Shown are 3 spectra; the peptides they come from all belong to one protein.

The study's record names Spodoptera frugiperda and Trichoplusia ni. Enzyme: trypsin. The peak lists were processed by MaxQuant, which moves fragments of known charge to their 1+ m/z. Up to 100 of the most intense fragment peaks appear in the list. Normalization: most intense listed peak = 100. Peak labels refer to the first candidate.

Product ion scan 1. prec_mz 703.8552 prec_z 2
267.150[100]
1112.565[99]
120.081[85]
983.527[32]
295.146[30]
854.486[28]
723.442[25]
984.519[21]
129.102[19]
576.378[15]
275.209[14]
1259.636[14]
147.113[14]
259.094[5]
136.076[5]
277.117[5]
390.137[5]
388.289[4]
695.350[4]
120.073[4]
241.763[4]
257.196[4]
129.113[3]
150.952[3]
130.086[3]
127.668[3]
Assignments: y1 +K at 147.11; y2 +K at 275.21; y3 +I at 388.29; y5 +ST at 576.38; y6 +F at 723.44; y7 +M at 854.49; y8 +E at 983.53; y9 +E at 1112.57; y10 +F at 1259.64; b2 +FF at 295.15; y1-H2O at 129.10; y1-NH3 at 130.09; y2-H2O at 257.20; a2 at 267.15; p-NH3++ at 695.35; EE internal at 259.09; FE internal at 277.12; EEM internal at 390.14; imm(F) at 120.08
Proposed sequence: FFEEMFSTIKK (confident, 99%)

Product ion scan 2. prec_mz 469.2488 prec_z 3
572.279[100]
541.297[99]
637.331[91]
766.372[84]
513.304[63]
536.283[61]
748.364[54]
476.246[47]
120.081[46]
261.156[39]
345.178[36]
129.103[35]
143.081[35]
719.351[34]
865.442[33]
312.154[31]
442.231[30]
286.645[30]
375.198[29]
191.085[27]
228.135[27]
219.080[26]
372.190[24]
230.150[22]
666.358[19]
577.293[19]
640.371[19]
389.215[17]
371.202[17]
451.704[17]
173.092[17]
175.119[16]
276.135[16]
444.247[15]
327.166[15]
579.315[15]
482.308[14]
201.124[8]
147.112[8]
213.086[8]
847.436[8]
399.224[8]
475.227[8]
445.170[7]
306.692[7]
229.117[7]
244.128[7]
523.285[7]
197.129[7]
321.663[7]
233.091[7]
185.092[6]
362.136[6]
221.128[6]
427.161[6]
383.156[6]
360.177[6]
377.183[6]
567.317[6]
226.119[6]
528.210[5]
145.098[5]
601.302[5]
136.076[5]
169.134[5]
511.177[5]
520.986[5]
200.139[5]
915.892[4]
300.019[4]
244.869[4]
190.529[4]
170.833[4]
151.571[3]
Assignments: y1 +K at 147.11; y2 +N at 261.16; y3 +Q at 389.22; y4 +F at 536.28; y5 +T at 637.33; y6 +E at 766.37; y7 +V at 865.44; b2 +TK at 230.15; b3 +D at 345.18; b3++ at 173.09; b4 +P at 442.23; b5 +V at 541.30; b6 +V at 640.37; y1-H2O at 129.10; y2-NH3 at 244.13; y3-H2O at 371.20; y3-NH3 at 372.19; y6-H2O at 748.36; y7-H2O at 847.44; b3-H2O at 327.17; b5-H2O at 523.29; a5 at 513.30; PV-CO internal at 169.13; DP-CO internal at 185.09; PV internal at 197.13; VE-CO internal at 201.12; DP internal at 213.09; VE internal at 229.12; FQ internal at 276.14; DPV internal at 312.15; TFQ internal at 377.18; imm(F) at 120.08
Proposed sequence: TKDPVVETFQNK (confident, 99%)

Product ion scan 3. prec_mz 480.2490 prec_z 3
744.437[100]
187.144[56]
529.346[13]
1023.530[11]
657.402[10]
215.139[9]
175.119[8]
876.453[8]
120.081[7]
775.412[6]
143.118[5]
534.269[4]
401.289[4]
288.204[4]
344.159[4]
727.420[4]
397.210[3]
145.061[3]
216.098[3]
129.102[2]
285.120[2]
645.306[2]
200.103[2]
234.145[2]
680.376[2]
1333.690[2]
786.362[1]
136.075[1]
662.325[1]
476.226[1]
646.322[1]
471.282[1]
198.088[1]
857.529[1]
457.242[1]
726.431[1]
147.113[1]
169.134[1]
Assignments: y1 +K at 147.11; y2 +S at 234.15; y3 +Y at 397.21; y4 +H at 534.27; y5 +Q at 662.33; y6 +L at 775.41; y7 +T at 876.45; y8 +F at 1023.53; b2 +SG at 145.06; y1-H2O at 129.10; y5-NH3 at 645.31; y12-H2O at 1333.69; b4-H2O at 285.12; b7-H2O at 646.32; imm(F) at 120.08; imm(Y) at 136.08
Proposed sequence: SGTGIFTLQHYSK (confident, 99%)

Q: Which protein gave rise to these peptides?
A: DNA-directed RNA polymerase subunit (LOC113498815, A0A7E5W2L6, Trichoplusia ni).